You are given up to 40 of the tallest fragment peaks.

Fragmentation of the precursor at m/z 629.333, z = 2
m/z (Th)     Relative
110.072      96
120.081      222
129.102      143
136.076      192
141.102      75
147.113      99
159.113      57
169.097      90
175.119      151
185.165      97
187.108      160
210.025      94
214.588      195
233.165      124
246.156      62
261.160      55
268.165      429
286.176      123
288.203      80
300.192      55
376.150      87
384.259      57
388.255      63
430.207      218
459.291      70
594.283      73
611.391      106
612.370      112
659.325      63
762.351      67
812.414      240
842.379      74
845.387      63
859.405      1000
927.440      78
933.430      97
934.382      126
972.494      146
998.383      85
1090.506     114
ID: VSVLPTYHGER
Probability correct: 0.99
PTMs: none | Formula: C56H88N16O17 | Calculated monoisotopic mass: 1256.6513 Da | Share of listed intensity explained: 52% | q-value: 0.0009 | Order not shown by the fragments: V1-S2, T6-E10
Fragment annotation: 110.072 Imm-H; 136.076 Imm-Y; 159.113 a2; 169.097 b2-H2O; 175.119 y1; 187.108 b2; 268.165 b3-H2O; 286.176 b3; 300.192 SVL internal; 430.207 y7++; 762.351 y6; 842.379 y7-NH3; 859.405 y7; 972.494 y8

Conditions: Conditions of this sample: organism: microbial mat metagenome (Epsilon- and Gammaproteobacteria); material: filamentous microbial biofilm; setting: shallow-water marine gas vent, about 3 m depth; extract: total protein, Laemmli buffer and urea, in-gel trypsin digest; method: label-free nanoLC-MS/MS, C18, Q Exactive HF, data-dependent acquisition. Digestion: trypsin.